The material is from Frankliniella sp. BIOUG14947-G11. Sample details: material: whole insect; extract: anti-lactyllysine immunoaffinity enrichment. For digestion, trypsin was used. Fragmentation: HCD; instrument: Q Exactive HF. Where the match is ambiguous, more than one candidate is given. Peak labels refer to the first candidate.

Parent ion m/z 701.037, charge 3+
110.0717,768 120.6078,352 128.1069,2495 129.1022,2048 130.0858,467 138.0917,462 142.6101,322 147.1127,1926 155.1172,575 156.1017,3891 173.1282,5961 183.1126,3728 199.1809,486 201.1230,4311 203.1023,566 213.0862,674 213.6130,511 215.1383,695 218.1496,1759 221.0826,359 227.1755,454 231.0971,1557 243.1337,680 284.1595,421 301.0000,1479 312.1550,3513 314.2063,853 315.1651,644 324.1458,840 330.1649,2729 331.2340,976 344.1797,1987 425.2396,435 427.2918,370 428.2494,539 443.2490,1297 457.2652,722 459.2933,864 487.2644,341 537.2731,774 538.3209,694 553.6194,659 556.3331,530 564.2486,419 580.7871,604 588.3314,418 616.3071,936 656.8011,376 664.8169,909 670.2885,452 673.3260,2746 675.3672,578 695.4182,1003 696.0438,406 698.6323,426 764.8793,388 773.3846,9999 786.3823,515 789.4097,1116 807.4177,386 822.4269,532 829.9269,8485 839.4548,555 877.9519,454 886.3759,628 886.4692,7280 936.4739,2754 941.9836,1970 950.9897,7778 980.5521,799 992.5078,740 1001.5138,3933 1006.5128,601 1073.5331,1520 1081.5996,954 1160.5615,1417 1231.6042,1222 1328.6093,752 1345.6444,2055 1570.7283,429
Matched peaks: y1 +K at 147.11, y2 +A at 218.15, y3 +L at 331.23, y4 +Q at 459.29, y5 +E at 588.33, y6 +S at 675.37, y7 +N at 789.41, y8 +F at 936.47, y9 +H at 1073.53, y9^2 at 537.27, y10 +S at 1160.56, y10^2 at 580.79, y11 +A at 1231.60, y11^2 at 616.31, y12 +N at 1345.64, y12^2 at 673.33, y13^2 +K[Lactyl] at 773.38, y14^2 +L at 829.93, y15^2 +L at 886.47, y16^2 +E at 950.99, y17^2 +T at 1001.51, b2 +VT at 201.12, b3 +E at 330.16, b4 +L at 443.25, b5 +L at 556.33, y1-18 at 129.10, y1-17 at 130.09, y3-17 at 314.21, y12-17 at 1328.61, y12-17^2 at 664.82, y13-17^2 at 764.88, y15-17^2 at 877.95, y16-18^2 at 941.98, y17-18^2 at 992.51, b2-18 at 183.11, b3-18 at 312.16, b4-18 at 425.24, b5-18 at 538.32, a2 at 173.13, int. LL-28 at 199.18, int. TE-28 at 203.10, int. TE-18 at 213.09, int. EL-28 at 215.14, int. LL at 227.18, int. TE at 231.10, int. EL at 243.13, int. K[Lactyl]N at 315.17, int. TEL at 344.18, int. LLK[Lactyl] at 427.29, int. LK[Lactyl]N at 428.25, int. TELL at 457.27, imm H at 110.07
First choice: VTELLK[Lactyl]NASHFNSEQLAK
Reliability: 90%
Mods: lactylation on K6; Matched intensity: 83%; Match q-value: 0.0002; Protein: Fatty acid synthase (LOC127751615, A0A9C6X906); Protein positions: 2295-2312; Measured neutral mass: 2100.089 Da; Order not shown by the fragments: none